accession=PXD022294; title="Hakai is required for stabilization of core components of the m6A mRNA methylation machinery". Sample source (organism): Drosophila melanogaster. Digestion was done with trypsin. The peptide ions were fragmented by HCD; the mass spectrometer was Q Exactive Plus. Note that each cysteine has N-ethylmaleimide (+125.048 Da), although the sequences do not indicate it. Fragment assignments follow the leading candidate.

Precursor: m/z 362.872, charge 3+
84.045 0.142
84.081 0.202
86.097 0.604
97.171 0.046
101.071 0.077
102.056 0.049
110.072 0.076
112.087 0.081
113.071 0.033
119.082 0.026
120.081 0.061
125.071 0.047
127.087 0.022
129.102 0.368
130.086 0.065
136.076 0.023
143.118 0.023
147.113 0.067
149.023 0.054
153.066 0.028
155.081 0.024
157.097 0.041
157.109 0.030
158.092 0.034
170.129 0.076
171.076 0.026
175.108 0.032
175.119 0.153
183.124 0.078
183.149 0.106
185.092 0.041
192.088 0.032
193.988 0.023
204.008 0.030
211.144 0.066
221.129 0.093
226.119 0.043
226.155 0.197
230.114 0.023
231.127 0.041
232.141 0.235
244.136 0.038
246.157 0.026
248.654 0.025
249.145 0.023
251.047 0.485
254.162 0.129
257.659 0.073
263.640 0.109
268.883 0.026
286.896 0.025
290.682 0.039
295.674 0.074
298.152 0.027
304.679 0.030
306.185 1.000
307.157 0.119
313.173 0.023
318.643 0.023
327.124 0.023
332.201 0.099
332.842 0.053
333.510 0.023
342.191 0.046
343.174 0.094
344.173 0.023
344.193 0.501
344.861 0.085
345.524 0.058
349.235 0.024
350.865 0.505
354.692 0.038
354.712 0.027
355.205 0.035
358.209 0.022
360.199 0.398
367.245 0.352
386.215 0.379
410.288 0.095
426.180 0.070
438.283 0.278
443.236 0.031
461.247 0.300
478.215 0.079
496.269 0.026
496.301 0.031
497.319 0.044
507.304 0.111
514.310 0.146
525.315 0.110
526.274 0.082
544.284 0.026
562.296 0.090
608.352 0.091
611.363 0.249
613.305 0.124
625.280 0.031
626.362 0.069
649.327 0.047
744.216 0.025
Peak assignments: 175.119 is y1 +R; 232.141 is y2 +G; 360.199 is y3 +Q; 461.247 is y4 +T; 231.127 is y4++; 562.296 is y5 +T; 649.327 is y6 +S; 254.162 is b2 +RP; 367.245 is b3 +I; 438.283 is b4 +A; 525.315 is b5 +S; 626.362 is b6 +T; 157.109 is y1-H2O; 158.092 is y1-NH3; 342.191 is y3-H2O; 343.174 is y3-NH3; 443.236 is y4-H2O; 544.284 is y5-H2O; 349.235 is b3-H2O; 507.304 is b5-H2O; 608.352 is b6-H2O; 304.679 is b6-H2O++; 355.205 is b7-H2O++; 410.288 is a4; 497.319 is a5; 84.045 is Imm-Q-NH3; 86.097 is Imm-L/I; 101.071 is Imm-Q; 112.087 is Imm-R-NH3
Proposed sequence: RPIASTTQGR 99%
Modifications: none
Calculated monoisotopic mass: 1085.5942 Da
Intensity explained: 35%
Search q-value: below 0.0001